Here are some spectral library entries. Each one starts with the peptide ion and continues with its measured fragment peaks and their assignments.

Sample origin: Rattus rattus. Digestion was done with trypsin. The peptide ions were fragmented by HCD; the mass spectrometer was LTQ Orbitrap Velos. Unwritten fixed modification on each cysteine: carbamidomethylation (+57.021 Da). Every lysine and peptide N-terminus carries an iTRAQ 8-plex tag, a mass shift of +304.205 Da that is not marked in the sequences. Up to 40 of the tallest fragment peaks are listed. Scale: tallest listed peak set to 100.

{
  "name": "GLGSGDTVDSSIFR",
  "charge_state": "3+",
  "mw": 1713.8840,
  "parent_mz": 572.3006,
  "mzs": [127.050, 145.061, 147.109, 155.118, 158.092, 171.077, 173.129, 175.119, 190.097, 199.071, 201.184, 217.083, 219.194, 254.077, 270.145, 272.088, 305.161, 322.188, 362.231, 385.175, 418.293, 432.220, 435.269, 445.120, 447.319, 475.315, 522.304, 532.336, 601.353, 609.336, 619.369, 673.378, 676.391, 691.391, 706.354, 724.362, 762.337, 791.416, 823.433, 874.457],
  "intensities": [9, 12, 10, 9, 19, 9, 22, 56, 15, 9, 19, 11, 13, 9, 14, 25, 38, 17, 100, 9, 17, 9, 10, 30, 31, 41, 16, 43, 9, 69, 16, 12, 10, 9, 12, 90, 17, 41, 11, 17],
  "label": ["int. GS-H2O", "int. GS", "", "", "y1-NH3", "", "", "y1", "", "int. DT-H2O", "", "int. DT", "", "", "", "", "", "y2", "b1", "", "", "", "y3", "", "a2", "b2", "y4", "b3", "b4-H2O", "y5", "b4", "", "b5", "", "y6-H2O", "y6", "", "b6", "y7", "b7-H2O"]
}
Certainty: 0.99

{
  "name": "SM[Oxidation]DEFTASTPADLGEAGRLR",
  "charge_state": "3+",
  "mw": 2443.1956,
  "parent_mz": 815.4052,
  "mzs": [141.102, 169.098, 171.076, 175.119, 201.184, 203.183, 231.113, 242.114, 245.077, 284.124, 286.685, 288.204, 374.231, 392.242, 436.259, 445.120, 484.302, 555.336, 572.363, 577.818, 590.306, 602.328, 654.303, 698.393, 715.413, 719.348, 741.401, 758.428, 783.350, 811.479, 854.485, 866.416, 871.511, 930.411, 949.453, 969.515, 998.530, 1094.597, 1137.603, 1154.630],
  "intensities": [17, 14, 13, 46, 26, 12, 17, 15, 21, 53, 23, 15, 17, 26, 100, 17, 12, 21, 17, 32, 51, 12, 21, 13, 19, 55, 38, 22, 36, 14, 30, 21, 36, 14, 14, 13, 17, 14, 24, 13],
  "label": ["int. PA-CO", "int. PA", "", "y1", "", "", "", "", "int. DE", "int. PAD", "y5++", "y2", "", "b1", "y8++", "", "y4-NH3", "y5-NH3", "y5", "y11++", "b3-CH4SO", "", "b3", "", "", "b4-CH4SO", "y7-NH3", "y7", "b4", "", "y8-NH3", "b5-CH4SO", "y8", "b5", "", "y9-NH3", "", "", "y11-NH3", "y11"]
}
Certainty: 0.99

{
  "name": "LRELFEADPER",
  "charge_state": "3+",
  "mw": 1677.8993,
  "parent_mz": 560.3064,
  "mzs": [102.055, 112.087, 158.093, 175.119, 199.108, 201.184, 226.119, 227.103, 244.129, 249.124, 269.125, 277.118, 287.135, 287.701, 314.147, 338.225, 352.222, 383.204, 384.188, 394.767, 401.215, 408.766, 418.294, 468.301, 482.299, 532.823, 546.821, 557.370, 582.340, 587.279, 639.853, 658.415, 686.412, 788.521, 799.496, 816.525, 863.390, 935.599, 974.493, 1064.632],
  "intensities": [9, 6, 7, 75, 10, 5, 4, 12, 5, 3, 8, 4, 5, 9, 4, 10, 14, 6, 16, 7, 100, 9, 10, 12, 12, 9, 20, 10, 6, 3, 12, 4, 18, 3, 9, 3, 3, 3, 5, 4],
  "label": ["immonium E", "immonium R-NH3", "y1-NH3", "y1", "int. PE-CO", "", "", "int. PE", "", "int. FE-CO", "", "int. FE", "y2-NH3", "b2++", "", "", "b3++", "y3-H2O", "y3-NH3", "", "y3", "b4++", "b1", "", "b5++", "", "b6++", "b2-NH3", "b7++", "y5", "b8++", "", "b3-NH3", "a4", "b4-NH3", "b4", "y7", "", "", ""]
}
Certainty: 0.99

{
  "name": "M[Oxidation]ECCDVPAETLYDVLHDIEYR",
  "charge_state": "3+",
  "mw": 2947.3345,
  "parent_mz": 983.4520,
  "mzs": [110.071, 133.043, 136.076, 141.102, 169.097, 175.119, 187.144, 201.184, 213.087, 251.151, 253.093, 276.065, 279.098, 284.124, 298.140, 321.156, 338.183, 348.167, 366.177, 381.177, 388.248, 399.188, 416.701, 436.095, 452.246, 467.225, 495.221, 517.289, 580.312, 581.289, 695.336, 741.320, 832.396, 945.480, 952.379, 1016.378, 1044.547, 1051.447, 1115.446, 1159.576],
  "intensities": [46, 17, 32, 49, 81, 35, 19, 13, 11, 13, 35, 16, 16, 12, 57, 20, 89, 14, 29, 45, 30, 23, 17, 17, 49, 13, 15, 18, 65, 27, 39, 15, 36, 28, 100, 67, 21, 23, 32, 13],
  "label": ["immonium H", "immonium C(cam)", "immonium Y", "int. PA-CO", "int. PA", "y1", "", "", "", "int. LH", "int. HD", "int. CD", "int. YD", "", "int. PAE", "y2-NH3", "y2", "", "int. LHD", "", "", "int. PAET", "y6++", "int. CCD", "b1", "y3", "int. HDIE", "b2-CH4SO", "y4", "b2", "y5", "b3", "y6", "y7", "b5-CH4SO", "b5", "y8", "b6-CH4SO", "b6", "y9"]
}
Certainty: 0.99

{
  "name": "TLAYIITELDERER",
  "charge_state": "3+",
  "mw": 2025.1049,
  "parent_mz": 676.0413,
  "mzs": [112.087, 136.076, 159.104, 163.111, 175.119, 187.144, 201.184, 203.184, 207.113, 215.139, 230.635, 231.098, 235.108, 249.160, 269.125, 273.163, 286.160, 295.157, 304.162, 348.192, 362.232, 388.247, 406.257, 433.204, 491.347, 501.331, 519.342, 529.274, 562.384, 572.281, 572.363, 589.310, 590.379, 687.308, 725.449, 753.443, 800.394, 866.528, 987.478, 1030.484],
  "intensities": [10, 88, 8, 8, 39, 24, 17, 10, 8, 30, 14, 8, 12, 11, 10, 8, 25, 37, 21, 10, 9, 24, 25, 18, 9, 11, 42, 16, 10, 20, 10, 16, 100, 10, 13, 49, 8, 11, 11, 12],
  "label": ["immonium R-NH3", "immonium Y", "", "", "y1", "int. IT-CO", "", "", "int. AY-CO", "int. IT", "y3++", "int. TE", "int. AY", "", "", "", "", "y4++", "y2", "int. LAY", "", "", "b1", "", "a2", "b2-H2O", "b2", "", "a3", "y4-NH3", "b3-H2O", "y4", "b3", "y5-NH3", "a4", "b4", "y6-NH3", "b5", "", "y8-NH3"]
}
Certainty: 0.99

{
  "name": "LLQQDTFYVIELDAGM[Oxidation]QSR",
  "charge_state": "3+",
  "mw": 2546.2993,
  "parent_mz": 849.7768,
  "mzs": [101.071, 136.076, 141.094, 143.101, 175.119, 185.165, 201.183, 203.183, 213.087, 215.138, 219.194, 235.144, 243.134, 262.151, 305.209, 327.130, 390.210, 390.300, 418.294, 429.089, 445.120, 451.316, 502.287, 530.269, 531.378, 535.823, 601.306, 649.882, 659.436, 665.303, 716.334, 787.493, 829.417, 902.524, 958.458, 985.556, 1003.573, 1071.542, 1150.638, 1313.698],
  "intensities": [9, 100, 8, 10, 22, 9, 22, 11, 13, 15, 12, 10, 15, 8, 12, 16, 9, 9, 79, 11, 69, 8, 14, 25, 48, 9, 61, 13, 32, 10, 36, 13, 21, 25, 17, 29, 19, 12, 22, 8],
  "label": ["immonium Q", "immonium Y", "", "", "y1", "", "", "", "", "int. IE-CO", "", "", "int. IE", "y2", "intact tag", "", "y3", "a1", "b1", "", "", "", "", "y5-CH4SO", "b2", "", "y6-CH4SO", "", "b3", "y6", "y7-CH4SO", "b4", "y8-CH4SO", "b5", "y9-CH4SO", "b6-H2O", "b6", "y10-CH4SO", "b7", "b8"]
}
Certainty: 0.99